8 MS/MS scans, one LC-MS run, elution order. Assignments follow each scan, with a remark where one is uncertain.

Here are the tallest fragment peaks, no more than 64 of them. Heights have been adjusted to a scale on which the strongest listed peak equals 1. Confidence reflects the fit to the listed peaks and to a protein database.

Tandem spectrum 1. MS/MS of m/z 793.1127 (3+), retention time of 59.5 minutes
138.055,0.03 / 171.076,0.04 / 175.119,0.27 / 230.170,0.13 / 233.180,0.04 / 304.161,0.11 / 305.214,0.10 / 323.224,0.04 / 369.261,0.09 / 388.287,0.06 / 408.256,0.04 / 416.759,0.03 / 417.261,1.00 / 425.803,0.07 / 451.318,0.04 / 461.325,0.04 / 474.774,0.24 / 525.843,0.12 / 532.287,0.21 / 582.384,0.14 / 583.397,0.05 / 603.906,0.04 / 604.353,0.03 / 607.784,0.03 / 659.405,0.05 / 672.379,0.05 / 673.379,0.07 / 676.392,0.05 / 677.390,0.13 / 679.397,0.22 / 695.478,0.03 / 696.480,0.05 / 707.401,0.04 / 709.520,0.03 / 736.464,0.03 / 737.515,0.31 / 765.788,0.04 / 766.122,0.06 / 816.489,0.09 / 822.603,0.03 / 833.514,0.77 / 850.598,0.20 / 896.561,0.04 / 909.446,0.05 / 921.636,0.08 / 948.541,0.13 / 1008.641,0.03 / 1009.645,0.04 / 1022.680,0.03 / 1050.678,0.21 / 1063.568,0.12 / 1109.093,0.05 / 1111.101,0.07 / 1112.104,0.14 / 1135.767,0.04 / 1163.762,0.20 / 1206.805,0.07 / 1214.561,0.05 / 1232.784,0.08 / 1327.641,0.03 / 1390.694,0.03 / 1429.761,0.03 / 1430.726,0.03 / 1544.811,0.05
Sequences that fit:
  [TMTpro]-K[TMTpro]IAELC[Trioxidation]DDPK[TMTpro]ER | 0.90
Protein match: Vinculin (VCL, P18206) | Protein positions: 417-428
Annotated peaks: y1 = 175.12, y2 = 304.16, y3 = 736.46, y4 = 833.51, y4^2 = 417.26, y5 = 948.54, y5^2 = 474.77, y6 = 1063.57, y6^2 = 532.29, y7 = 1214.56, y7^2 = 607.78, y8 = 1327.64, b1 = 737.52, b1^2 = 369.26, b2 = 850.60, b2^2 = 425.80, b3 = 921.64, b3^2 = 461.33, b4 = 1050.68, b4^2 = 525.84, b5 = 1163.76, b5^2 = 582.38, b8 = 1544.81, y4-17 = 816.49, y4-18^2 = 408.26, a1 = 709.52, a2 = 822.60, a4 = 1022.68, a5 = 1135.77, int PK[TMTpro]E = 659.41, tag ion = 305.21

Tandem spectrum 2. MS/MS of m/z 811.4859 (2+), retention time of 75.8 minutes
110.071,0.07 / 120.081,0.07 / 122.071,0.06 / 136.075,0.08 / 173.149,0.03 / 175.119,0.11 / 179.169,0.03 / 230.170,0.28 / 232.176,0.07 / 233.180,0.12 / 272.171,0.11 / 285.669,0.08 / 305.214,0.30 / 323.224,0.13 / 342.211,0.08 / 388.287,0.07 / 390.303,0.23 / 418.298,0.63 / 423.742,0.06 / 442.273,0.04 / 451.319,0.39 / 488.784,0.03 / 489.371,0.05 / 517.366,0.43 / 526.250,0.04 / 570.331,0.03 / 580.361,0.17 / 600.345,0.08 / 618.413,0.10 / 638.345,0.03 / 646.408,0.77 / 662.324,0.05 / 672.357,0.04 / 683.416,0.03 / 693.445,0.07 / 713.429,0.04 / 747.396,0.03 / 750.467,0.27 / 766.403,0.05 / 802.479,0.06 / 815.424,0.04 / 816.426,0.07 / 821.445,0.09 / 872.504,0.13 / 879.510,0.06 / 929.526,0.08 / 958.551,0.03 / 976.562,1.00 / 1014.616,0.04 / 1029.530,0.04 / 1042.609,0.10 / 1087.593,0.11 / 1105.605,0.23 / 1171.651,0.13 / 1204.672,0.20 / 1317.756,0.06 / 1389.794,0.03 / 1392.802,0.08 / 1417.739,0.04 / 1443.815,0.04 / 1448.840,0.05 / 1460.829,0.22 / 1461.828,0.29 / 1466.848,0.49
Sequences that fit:
  [TMTpro]-LVEPEGLEK[TMTpro] | 0.99
Annotated peaks: y1 = 451.32, y2 = 580.36, y3 = 693.45, y4 = 750.47, y5 = 879.51, y6 = 976.56, y6^2 = 488.78, y7 = 1105.61, y8 = 1204.67, b1 = 418.30, b2 = 517.37, b3 = 646.41, b5 = 872.50, b6 = 929.53, b7 = 1042.61, b8 = 1171.65, y6-18 = 958.55, y7-18 = 1087.59, a1 = 390.30, a2 = 489.37, a3 = 618.41, a7 = 1014.62, precursor-18^2 = 802.48, int PEGLE = 526.25, tag ion = 305.21

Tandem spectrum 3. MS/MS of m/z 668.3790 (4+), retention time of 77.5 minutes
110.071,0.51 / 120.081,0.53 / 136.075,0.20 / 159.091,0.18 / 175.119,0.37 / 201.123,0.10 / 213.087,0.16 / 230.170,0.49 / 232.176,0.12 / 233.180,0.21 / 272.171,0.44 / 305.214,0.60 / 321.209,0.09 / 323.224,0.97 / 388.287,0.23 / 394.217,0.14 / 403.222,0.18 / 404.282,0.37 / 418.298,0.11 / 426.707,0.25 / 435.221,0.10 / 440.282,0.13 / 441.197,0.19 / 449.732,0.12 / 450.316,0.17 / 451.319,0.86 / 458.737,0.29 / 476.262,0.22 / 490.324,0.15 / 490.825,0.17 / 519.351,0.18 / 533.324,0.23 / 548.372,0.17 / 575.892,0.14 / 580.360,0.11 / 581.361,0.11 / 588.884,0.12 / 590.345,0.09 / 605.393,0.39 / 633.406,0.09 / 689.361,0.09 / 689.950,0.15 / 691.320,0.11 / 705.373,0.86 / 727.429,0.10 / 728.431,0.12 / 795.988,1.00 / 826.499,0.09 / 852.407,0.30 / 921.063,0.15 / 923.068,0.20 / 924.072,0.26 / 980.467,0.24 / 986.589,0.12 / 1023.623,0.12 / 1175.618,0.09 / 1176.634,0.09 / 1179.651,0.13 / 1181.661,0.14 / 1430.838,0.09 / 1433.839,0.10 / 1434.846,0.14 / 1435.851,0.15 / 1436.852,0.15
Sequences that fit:
  [TMTpro]-VEGDM[Oxidation]QVPDLDIK[TMTpro]GPK[TMTpro] with an M+1 precursor | 0.99
Protein match: Neuroblast differentiation-associated protein AHNAK (AHNAK, Q09666) | Protein positions: 3898-3913
Annotated peaks: y1 = 451.32, y2 = 548.37, y3 = 605.39, y4^2 = 519.35, y5^2 = 575.89, y6^2 = 633.41, y7^2 = 689.95, y9^2 = 795.99, b1 = 404.28, b2 = 533.32, b3 = 590.35, b4 = 705.37, b5 = 852.41, b6 = 980.47, int PDLD = 441.20, tag ion = 305.21

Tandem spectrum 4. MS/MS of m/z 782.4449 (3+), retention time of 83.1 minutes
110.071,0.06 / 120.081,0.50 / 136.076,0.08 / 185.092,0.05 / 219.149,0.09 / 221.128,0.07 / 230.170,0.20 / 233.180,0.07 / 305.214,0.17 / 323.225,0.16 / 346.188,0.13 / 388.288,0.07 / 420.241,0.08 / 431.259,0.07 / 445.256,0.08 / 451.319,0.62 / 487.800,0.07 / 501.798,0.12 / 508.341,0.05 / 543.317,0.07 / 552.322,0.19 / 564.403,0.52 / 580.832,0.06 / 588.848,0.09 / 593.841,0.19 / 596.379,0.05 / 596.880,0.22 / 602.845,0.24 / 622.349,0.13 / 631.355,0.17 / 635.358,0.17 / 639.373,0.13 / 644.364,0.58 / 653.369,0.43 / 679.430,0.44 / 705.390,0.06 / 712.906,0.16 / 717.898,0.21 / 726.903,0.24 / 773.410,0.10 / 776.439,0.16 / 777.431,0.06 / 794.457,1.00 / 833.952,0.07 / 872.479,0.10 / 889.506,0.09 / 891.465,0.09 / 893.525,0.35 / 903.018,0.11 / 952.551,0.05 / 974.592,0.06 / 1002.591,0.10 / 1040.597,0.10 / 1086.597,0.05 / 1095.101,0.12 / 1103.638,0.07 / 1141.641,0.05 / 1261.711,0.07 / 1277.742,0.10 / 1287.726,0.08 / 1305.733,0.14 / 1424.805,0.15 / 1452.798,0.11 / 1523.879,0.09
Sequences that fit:
  [TMTpro]-N[Deamidated]RDVVLTTTFVDDIK[TMTpro] | 0.99
Protein match: Complement component C9 (C9, P02748) | Protein positions: 310-324
Annotated peaks: y1 = 451.32, y2 = 564.40, y3 = 679.43, y4 = 794.46, y5 = 893.53, y6 = 1040.60, y7 = 1141.64, b1 = 420.24, b3^2 = 346.19, b5 = 889.51, b5^2 = 445.26, b6 = 1002.59, b6^2 = 501.80, b7 = 1103.64, b7^2 = 552.32, b8^2 = 602.85, b9 = 1305.73, b9^2 = 653.37, b10 = 1452.80, b10^2 = 726.90, b11^2 = 776.44, b12^2 = 833.95, b13^2 = 891.47, y4-17 = 777.43, b4-17 = 773.41, b5-17 = 872.48, b7-18^2 = 543.32, b8-18^2 = 593.84, b9-18 = 1287.73, b9-18^2 = 644.36, b10-18^2 = 717.90, a6 = 974.59, a9 = 1277.74, a10 = 1424.81, imm(F) = 120.08, tag ion = 305.21

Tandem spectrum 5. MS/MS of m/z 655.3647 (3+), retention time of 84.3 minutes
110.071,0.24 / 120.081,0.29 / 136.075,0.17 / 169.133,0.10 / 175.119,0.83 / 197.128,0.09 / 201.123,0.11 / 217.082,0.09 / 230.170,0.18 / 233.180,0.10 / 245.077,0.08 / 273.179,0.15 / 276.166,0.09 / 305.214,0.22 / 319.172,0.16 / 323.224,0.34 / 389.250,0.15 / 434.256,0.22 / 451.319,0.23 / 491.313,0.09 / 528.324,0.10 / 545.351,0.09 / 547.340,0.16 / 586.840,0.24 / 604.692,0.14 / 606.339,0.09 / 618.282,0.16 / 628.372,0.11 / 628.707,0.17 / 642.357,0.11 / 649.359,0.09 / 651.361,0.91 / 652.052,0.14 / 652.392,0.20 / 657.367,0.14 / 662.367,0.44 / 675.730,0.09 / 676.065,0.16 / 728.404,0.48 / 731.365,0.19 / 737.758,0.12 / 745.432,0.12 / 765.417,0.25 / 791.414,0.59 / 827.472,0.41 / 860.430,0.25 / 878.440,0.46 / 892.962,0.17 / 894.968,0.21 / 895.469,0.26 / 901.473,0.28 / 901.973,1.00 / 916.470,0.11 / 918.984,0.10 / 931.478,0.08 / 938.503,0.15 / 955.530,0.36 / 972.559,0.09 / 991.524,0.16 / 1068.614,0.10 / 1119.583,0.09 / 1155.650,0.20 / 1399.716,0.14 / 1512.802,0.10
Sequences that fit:
  [TMTpro]-ELDESLQVAERLTR with an M+1 precursor | 0.99
Protein match: Clusterin (CLU, P10909) | Protein positions: 326-339
Annotated peaks: y1 = 175.12, y2 = 276.17, y3 = 389.25, y4 = 545.35, y4^2 = 273.18, y6 = 745.43, y8 = 972.56, y10^2 = 586.84, y11^2 = 651.36, y13^2 = 765.42, b1 = 434.26, b2 = 547.34, b3 = 662.37, b4 = 791.41, b5 = 878.44, b6 = 991.52, b7 = 1119.58, y4-17 = 528.32, y5-17 = 657.37, y6-17 = 728.40, y7-17 = 827.47, y8-17 = 955.53, y9-17 = 1068.61, y10-17 = 1155.65, y11-18^2 = 642.36, y12-17 = 1399.72, y13-17 = 1512.80, b5-18 = 860.43, precursor-17^3 = 649.36, int SL = 201.12, int ES = 217.08, int DE = 245.08, tag ion = 305.21

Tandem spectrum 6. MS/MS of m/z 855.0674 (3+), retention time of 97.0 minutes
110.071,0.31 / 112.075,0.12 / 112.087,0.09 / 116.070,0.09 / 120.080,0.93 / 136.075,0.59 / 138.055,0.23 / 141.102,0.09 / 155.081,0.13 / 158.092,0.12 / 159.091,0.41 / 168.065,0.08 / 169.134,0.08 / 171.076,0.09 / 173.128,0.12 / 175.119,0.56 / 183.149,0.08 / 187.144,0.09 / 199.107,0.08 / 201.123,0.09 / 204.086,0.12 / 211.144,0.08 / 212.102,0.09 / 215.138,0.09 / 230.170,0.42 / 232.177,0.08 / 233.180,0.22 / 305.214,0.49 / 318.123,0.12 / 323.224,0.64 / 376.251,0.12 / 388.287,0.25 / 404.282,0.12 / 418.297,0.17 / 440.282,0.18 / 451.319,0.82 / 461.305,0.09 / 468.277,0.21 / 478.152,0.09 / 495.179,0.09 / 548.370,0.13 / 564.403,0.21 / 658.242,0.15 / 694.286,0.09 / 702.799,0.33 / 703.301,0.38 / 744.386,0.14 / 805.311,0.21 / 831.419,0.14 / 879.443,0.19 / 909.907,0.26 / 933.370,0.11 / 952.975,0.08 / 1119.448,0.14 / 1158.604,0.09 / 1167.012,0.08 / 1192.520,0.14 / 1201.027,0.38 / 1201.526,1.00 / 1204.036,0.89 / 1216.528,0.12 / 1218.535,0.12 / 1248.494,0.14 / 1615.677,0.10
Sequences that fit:
  [TMTpro]-YFESVLDREWQFYC[Carbamidomethyl]C[Carbamidomethyl]R with an M+1 precursor | 0.99
Protein match: Dermatopontin (DPT, Q07507) | Protein positions: 119-134
Annotated peaks: y1 = 175.12, y3 = 495.18, y4 = 658.24, y5 = 805.31, y6 = 933.37, y7 = 1119.45, y8 = 1248.49, y9^2 = 702.80, y13^2 = 909.91, b1 = 468.28, b3 = 744.39, b4 = 831.42, b7 = 1158.60, b11^2 = 879.44, b12^2 = 952.98, y1-17 = 158.09, y2-17 = 318.12, y3-17 = 478.15, y9-17^2 = 694.29, y11-17 = 1615.68, a1 = 440.28, imm(R-17) = 112.09, imm(F) = 120.08, imm(Y) = 136.08, imm(W) = 159.09, tag ion = 305.21, y9^2 iso1 = 703.30

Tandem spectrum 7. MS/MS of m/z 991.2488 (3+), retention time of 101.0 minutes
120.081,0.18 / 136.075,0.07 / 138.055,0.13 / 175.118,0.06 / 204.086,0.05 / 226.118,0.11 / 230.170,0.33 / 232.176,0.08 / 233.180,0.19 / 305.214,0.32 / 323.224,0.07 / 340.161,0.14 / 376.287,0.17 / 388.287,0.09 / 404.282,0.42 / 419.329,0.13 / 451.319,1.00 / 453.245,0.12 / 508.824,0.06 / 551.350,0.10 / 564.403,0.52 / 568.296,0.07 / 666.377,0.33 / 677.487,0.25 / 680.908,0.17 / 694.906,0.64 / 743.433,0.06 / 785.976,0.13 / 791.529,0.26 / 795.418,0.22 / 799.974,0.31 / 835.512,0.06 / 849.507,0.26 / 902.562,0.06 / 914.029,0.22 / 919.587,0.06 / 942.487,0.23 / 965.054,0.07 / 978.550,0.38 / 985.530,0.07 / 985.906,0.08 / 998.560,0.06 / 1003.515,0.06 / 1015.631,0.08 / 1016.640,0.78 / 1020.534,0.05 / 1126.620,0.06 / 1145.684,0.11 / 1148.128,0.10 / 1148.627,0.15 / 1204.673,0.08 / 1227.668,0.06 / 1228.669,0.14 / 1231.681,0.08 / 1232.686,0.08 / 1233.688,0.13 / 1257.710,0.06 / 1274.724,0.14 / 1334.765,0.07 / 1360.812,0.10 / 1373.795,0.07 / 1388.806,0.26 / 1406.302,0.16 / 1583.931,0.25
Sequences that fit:
  [TMTpro]-VFDE[Methyl]FK[TMTpro]PLVEEPQNLIK[TMTpro] | 0.45
Annotated peaks: y1 = 451.32, y2 = 564.40, y3 = 677.49, y4 = 791.53, y5 = 919.59, y6 = 1016.64, y6^2 = 508.82, y7 = 1145.68, y8 = 1274.72, y9 = 1373.80, y11 = 1583.93, b1 = 404.28, b2 = 551.35, b3 = 666.38, b6 = 1388.81, b6^2 = 694.91, b7^2 = 743.43, b8^2 = 799.97, b9^2 = 849.51, b10^2 = 914.03, b11^2 = 978.55, b14^2 = 1148.13, b15^2 = 1204.67, y5-17 = 902.56, y8-17 = 1257.71, a1 = 376.29, a6 = 1360.81, int PQ = 226.12, int PQN = 340.16, int PQNL = 453.25, int PLVEE = 568.30, imm(F) = 120.08, tag ion = 305.21, b14^2 iso1 = 1148.63

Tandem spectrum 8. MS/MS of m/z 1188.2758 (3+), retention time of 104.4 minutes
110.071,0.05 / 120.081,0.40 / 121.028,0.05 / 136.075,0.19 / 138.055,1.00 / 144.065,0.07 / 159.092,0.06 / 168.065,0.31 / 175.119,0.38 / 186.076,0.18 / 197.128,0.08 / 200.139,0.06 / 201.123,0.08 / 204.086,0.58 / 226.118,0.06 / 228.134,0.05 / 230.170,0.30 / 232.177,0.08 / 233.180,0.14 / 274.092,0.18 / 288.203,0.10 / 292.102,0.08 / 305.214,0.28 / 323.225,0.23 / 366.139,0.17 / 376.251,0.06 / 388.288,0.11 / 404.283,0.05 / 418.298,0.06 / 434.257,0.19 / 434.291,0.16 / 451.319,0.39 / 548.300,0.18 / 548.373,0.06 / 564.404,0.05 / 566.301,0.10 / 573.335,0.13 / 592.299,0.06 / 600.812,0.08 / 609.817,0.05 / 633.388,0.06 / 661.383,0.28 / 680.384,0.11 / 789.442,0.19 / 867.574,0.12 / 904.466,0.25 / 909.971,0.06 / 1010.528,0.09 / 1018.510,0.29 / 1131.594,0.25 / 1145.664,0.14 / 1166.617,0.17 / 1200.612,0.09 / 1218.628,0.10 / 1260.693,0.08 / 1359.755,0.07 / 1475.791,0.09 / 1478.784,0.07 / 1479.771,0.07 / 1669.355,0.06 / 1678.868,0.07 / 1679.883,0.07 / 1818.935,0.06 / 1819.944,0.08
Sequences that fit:
  [TMTpro]-ENIQDNISLFSLGM[Oxidation]GFDVDYDFLK[TMTpro]R with an M+2 precursor | 0.99
Protein match: Inter-alpha-trypsin inhibitor heavy chain H2 (ITIH2, P19823) | Protein positions: 440-464
Annotated peaks: y1 = 175.12, y4 = 867.57, y4^2 = 434.29, y6 = 1145.66, y6^2 = 573.34, y7 = 1260.69, y8 = 1359.76, y8^2 = 680.38, b1 = 434.26, b2 = 548.30, b3 = 661.38, b4 = 789.44, b5 = 904.47, b6 = 1018.51, b7 = 1131.59, b8 = 1218.63, b10 = 1478.78, y13-64 = 1818.94, b8-18 = 1200.61, a3 = 633.39, imm(F) = 120.08, imm(Y) = 136.08, tag ion = 305.21, y13-64 iso1 = 1819.94

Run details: The sample comes from Homo sapiens. Digestion enzyme: trypsin. Mass spectrometer: Orbitrap Exploris 480. Fragmentation method: HCD.